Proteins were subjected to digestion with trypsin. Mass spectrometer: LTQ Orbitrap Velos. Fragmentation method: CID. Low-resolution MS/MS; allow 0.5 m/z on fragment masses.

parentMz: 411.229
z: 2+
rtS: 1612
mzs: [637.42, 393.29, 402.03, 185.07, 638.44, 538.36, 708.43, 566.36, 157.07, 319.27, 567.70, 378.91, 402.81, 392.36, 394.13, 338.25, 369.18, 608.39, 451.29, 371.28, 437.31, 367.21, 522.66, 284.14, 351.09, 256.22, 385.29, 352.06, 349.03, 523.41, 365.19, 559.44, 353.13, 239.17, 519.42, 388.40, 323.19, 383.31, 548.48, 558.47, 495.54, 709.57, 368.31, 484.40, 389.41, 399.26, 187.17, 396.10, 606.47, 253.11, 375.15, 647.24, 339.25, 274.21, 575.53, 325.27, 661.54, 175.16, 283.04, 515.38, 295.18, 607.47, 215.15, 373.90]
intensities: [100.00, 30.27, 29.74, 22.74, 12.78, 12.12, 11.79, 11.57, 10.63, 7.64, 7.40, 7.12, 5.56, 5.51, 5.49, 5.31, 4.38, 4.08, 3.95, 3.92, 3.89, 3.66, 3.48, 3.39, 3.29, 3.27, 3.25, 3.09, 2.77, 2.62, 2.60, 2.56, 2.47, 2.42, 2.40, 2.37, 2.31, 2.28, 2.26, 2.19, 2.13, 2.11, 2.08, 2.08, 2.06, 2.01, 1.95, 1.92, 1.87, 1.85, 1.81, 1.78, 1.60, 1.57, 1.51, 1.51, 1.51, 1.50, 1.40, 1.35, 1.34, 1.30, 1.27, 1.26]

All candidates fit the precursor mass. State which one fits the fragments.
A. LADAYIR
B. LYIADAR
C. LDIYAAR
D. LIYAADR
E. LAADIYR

The answer is E, LAADIYR.

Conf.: 0.99
Labelled peaks: 157.07 y1-H2O or a2, 185.07 b2, 256.22 b3, 338.25 y2, 371.28 b4, 402.03 prec-H2O 2+, 451.29 y3, 484.40 b5, 566.36 y4, 637.42 y5, 638.44 y5 isotope, 708.43 y6, 709.57 y6 isotope